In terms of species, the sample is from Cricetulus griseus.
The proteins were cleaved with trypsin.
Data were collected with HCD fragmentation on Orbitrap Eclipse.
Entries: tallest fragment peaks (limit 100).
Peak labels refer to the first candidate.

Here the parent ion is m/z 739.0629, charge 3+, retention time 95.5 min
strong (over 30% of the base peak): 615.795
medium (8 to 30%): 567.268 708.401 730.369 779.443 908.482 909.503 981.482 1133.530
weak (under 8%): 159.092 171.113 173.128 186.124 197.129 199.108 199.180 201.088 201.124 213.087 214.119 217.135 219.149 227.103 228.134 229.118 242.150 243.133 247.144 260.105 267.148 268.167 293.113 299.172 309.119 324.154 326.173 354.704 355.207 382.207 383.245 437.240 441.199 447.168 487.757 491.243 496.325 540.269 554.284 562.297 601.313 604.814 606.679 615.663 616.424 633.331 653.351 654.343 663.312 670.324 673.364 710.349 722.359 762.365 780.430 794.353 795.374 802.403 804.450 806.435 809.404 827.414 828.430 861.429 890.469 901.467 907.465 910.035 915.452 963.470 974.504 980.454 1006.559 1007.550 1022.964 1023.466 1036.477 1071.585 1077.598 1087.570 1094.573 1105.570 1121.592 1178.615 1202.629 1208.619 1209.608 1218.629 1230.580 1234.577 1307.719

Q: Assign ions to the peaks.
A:
* 383.245 = y3 +HVK
* 496.325 = y4 +I
* 708.401 = y6 +PD
* 354.704 = y6 2+
* 779.443 = y7 +A
* 908.482 = y8 +E
* 1007.550 = y9 +V
* 1121.592 = y10 +N
* 197.129 = b2 +VP
* 540.269 = b5 +DLD
* 653.351 = b6 +I
* 827.414 = b8 +SS
* 981.482 = b10 +PG
* 1094.573 = b11 +I
* 1208.619 = b12 +N
* 890.469 = y8-H2O
* 809.404 = b8-H2O
* 963.470 = b10-H2O
* 268.167 = int. PGI
* 326.173 = int. PDL
* 382.207 = int. PGIN
* 441.199 = int. PDLD
* 554.284 = int. PDLDI
* 562.297 = int. PDIHV

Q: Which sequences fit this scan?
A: VPDLDISSPGINVEAPDIHVK, 90%

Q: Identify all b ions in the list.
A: b2, b5, b6, b8, b10, b11 and b12.

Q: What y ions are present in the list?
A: y3, y4, y6, y7, y8, y9 and y10.

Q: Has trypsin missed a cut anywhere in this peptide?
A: There are none.

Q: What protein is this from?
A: Neuroblast differentiation-associated protein AHNAK isoform X20 (Ahnak, A0A9J7GVT0), residues 4799 to 4819; the same sequence is also encoded elsewhere (other genes: 1).